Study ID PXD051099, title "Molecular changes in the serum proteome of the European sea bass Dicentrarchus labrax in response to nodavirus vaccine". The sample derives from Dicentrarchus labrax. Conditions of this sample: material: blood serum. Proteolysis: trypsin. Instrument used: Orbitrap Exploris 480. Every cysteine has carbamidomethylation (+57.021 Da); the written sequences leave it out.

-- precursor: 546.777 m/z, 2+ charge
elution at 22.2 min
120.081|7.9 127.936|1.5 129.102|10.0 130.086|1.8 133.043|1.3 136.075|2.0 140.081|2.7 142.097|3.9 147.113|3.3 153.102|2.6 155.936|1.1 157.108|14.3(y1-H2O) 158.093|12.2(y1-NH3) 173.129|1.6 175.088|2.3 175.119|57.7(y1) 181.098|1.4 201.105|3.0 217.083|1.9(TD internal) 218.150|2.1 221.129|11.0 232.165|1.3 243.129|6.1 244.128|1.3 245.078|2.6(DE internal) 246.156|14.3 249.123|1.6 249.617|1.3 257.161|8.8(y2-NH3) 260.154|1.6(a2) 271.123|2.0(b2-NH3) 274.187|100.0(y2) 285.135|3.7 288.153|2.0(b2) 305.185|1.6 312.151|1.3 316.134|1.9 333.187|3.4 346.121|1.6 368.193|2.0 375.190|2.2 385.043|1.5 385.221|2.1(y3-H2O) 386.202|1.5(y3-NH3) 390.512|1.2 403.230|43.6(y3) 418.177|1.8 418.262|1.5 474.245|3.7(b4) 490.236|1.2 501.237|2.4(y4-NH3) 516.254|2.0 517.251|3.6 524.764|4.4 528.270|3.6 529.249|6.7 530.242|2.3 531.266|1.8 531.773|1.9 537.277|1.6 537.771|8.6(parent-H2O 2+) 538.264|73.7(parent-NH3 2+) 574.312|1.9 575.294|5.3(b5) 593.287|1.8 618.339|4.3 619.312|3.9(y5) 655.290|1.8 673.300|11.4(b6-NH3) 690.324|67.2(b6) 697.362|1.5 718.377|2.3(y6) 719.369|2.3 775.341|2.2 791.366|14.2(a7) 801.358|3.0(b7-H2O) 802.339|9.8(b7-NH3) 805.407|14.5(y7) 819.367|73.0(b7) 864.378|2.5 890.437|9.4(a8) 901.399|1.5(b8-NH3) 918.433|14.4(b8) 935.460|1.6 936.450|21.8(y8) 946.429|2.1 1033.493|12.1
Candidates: {"RMSVTDEVR": "very high, 99%"}
Intensity explained: 77% | Bonds covered: 8 of 8 | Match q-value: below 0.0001 | Source protein: Vitellogenin domain-containing protein (pum2, A0A8C4FGP8) | Location: 490-498 | Species: Dicentrarchus labrax | Observed mass: 1091.539 Da | Order not fixed by the main ion series: none